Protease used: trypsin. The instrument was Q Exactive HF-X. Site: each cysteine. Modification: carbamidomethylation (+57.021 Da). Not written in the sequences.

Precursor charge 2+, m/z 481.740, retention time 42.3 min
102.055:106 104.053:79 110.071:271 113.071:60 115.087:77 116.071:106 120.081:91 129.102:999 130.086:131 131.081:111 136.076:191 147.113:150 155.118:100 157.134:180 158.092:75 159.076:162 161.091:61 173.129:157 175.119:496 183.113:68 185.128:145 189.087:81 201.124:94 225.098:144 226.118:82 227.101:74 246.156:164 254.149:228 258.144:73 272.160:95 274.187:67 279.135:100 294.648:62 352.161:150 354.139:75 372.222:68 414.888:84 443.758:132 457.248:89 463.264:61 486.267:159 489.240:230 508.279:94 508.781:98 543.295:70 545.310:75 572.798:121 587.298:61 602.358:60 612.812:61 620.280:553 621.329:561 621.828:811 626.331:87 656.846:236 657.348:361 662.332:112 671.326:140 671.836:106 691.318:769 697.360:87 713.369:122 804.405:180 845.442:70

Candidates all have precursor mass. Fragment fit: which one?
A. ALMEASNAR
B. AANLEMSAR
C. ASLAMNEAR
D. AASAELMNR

Answer: C

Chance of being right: 99%
Matched peaks: Imm-E (102.055), Imm-M (104.053), a2 (131.081), y1-NH3 (158.092), b2 (159.076), y1 (175.119), y2 (246.156), b3-H2O (254.149), b3 (272.160), y4 (489.240), y5 (620.280), y6 (691.318), y7 (804.405)